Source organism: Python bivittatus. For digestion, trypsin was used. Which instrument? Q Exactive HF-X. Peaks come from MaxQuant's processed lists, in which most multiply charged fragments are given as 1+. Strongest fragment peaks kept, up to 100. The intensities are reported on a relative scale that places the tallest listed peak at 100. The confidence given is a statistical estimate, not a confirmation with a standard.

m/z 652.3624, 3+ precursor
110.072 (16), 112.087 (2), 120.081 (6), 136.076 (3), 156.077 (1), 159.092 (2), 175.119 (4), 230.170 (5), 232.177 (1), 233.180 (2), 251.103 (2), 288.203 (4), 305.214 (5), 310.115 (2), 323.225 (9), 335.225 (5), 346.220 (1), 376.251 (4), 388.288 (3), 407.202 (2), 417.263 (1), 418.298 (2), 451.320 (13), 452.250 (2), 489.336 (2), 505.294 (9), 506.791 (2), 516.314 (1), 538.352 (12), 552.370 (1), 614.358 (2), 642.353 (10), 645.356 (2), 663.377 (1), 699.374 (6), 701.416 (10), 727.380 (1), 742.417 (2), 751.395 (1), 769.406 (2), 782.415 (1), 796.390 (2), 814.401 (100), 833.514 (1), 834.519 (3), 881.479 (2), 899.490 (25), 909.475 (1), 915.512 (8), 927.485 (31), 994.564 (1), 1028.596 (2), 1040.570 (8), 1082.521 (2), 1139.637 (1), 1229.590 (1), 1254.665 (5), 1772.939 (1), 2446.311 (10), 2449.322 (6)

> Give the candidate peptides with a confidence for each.
(tmtpro)-AEHGDILVDYSK(tmtpro)
Posterior probability: 0.99

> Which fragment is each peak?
{"814.401": "b5", "927.485": "b6", "899.490": "a6", "110.072": "imm H", "451.320": "y1", "538.352": "y2", "642.353": "b3", "701.416": "y3", "505.294": "b2", "1040.570": "b7", "915.512": "y5", "699.374": "b4", "305.214": "intact tag", "1254.665": "b9", "376.251": "b1", "136.076": "imm Y", "796.390": "b5-H2O", "1028.596": "y6", "614.358": "a3", "310.115": "int HGD", "251.103": "int YS", "1139.637": "b8", "909.475": "b6-H2O"}

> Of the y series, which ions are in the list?
y1, y2, y3, y5 and y6.